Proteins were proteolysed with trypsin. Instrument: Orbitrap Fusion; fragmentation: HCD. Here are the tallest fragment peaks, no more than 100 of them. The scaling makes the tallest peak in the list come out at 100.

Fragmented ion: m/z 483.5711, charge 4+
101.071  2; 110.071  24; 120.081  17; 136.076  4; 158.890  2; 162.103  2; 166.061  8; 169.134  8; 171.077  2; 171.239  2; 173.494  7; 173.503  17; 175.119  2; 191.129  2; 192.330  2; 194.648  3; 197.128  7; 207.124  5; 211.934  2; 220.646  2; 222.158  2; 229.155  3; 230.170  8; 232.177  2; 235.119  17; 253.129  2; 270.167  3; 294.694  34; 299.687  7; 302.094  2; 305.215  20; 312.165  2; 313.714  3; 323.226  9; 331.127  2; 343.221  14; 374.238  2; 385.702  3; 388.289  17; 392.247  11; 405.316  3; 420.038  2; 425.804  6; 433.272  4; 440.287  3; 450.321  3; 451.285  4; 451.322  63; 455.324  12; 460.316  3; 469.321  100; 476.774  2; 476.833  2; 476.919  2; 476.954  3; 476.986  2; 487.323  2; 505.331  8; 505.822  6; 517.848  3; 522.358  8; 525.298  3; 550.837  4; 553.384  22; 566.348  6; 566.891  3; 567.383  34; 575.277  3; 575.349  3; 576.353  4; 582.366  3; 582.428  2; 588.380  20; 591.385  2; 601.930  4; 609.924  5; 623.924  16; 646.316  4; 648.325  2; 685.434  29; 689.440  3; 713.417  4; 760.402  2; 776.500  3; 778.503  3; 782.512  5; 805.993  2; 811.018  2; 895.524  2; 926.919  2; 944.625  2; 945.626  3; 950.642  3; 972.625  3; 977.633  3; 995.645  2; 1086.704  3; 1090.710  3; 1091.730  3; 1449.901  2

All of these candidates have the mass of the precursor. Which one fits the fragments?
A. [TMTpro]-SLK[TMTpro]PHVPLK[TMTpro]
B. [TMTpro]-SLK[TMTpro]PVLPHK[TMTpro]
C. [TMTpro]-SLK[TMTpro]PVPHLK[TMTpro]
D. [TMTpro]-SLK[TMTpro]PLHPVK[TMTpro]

B

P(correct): 0.99
Explained peaks: y1 (451.322); y2 (588.380); y2++ (294.694); y3 (685.434); y3++ (343.221); b1 (392.247); b2 (505.331); b3++ (469.321); b4++ (517.848); b5++ (567.383); b6++ (623.924); b2-H2O (487.323); b3-H2O++ (460.316); internal PV-CO (169.134); internal PV (197.128); internal PH-CO (207.124); internal PH (235.119); immonium H (110.071); whole tag (305.215)